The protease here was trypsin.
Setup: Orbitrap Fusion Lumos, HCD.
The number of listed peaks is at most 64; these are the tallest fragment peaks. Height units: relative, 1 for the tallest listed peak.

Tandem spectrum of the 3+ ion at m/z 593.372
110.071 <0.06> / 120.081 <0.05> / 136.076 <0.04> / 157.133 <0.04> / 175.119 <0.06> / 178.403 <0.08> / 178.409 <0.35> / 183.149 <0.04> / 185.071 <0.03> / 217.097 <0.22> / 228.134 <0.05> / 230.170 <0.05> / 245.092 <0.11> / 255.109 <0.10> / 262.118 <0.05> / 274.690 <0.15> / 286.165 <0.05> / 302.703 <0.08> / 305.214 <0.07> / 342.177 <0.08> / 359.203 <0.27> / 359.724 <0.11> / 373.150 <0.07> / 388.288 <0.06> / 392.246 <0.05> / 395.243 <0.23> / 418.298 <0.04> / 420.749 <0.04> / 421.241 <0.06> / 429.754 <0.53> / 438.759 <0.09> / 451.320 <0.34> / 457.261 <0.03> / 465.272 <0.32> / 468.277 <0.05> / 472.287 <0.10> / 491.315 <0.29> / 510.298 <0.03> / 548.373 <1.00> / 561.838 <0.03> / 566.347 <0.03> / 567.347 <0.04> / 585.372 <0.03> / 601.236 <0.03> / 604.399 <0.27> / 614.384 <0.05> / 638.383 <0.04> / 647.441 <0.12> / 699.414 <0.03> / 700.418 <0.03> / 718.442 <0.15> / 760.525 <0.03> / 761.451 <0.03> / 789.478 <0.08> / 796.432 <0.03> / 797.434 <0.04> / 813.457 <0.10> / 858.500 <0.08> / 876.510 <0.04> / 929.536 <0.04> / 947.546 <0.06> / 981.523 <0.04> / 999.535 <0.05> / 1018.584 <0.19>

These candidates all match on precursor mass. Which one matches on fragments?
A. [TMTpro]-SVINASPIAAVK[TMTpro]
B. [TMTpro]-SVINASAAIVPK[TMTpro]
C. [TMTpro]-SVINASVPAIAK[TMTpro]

Select B ([TMTpro]-SVINASAAIVPK[TMTpro]).

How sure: 99%
Peak labels: 228.134 [int. IN] | 274.690 [y2(2+)] | 305.214 [whole tag] | 392.246 [b1] | 451.320 [y1] | 491.315 [b2] | 548.373 [y2] | 604.399 [b3] | 647.441 [y3] | 718.442 [b4] | 760.525 [y4] | 789.478 [b5] | 858.500 [b6-18] | 876.510 [b6] | 929.536 [b7-18] | 947.546 [b7] | 1018.584 [b8]